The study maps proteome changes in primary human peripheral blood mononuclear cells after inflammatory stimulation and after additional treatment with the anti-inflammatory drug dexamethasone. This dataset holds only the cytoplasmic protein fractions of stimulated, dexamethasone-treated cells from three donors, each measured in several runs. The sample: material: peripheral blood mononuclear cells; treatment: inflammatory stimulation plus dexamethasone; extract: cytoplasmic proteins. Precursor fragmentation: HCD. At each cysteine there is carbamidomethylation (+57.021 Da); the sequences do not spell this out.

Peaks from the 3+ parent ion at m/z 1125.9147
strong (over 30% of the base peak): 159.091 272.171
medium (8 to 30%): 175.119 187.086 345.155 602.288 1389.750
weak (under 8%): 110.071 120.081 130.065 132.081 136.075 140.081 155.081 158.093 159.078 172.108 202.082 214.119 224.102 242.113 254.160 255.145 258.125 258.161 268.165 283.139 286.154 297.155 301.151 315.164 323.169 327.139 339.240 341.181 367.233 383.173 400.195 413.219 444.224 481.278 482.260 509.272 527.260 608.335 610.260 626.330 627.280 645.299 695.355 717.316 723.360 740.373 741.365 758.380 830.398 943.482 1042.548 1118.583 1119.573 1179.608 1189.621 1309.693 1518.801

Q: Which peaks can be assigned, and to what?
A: immonium H (110.07), immonium Y (136.08), int. PG (155.08), y1-NH3 (158.09), b2 (159.08), immonium W (159.09), y1 (175.12), int. NS (202.08), int. VN (214.12), int. PGS-H2O (224.10), int. PGS (242.11), y2-H2O (254.16), y2-NH3 (255.15), int. AW (258.13), int. WV-CO (258.16), int. LPG (268.17), y2 (272.17), int. VNS-H2O (283.14), int. WV (286.15), int. NSL-H2O (297.16), int. VNS (301.15), int. NSL (315.16), b3 (345.16), int. PGLV (367.23), int. WVN (400.20), b4 (444.22), int. PGLVD (482.26), int. PGSPGL (509.27), y5 (602.29), b6-H2O (627.28), b6 (645.30), y6 (717.32), b7-H2O (740.37), b7 (758.38), y7 (830.40), y8 (943.48), y9 (1042.55), y10 (1179.61), y12 (1389.75), y13 (1518.80)

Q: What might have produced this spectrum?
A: SAWVNSLPGSPGLVDYTLEPLHVLLDSQDPR (0.99)

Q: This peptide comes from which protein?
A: Perforin-1 (PRF1, P14222), residues 326 to 356.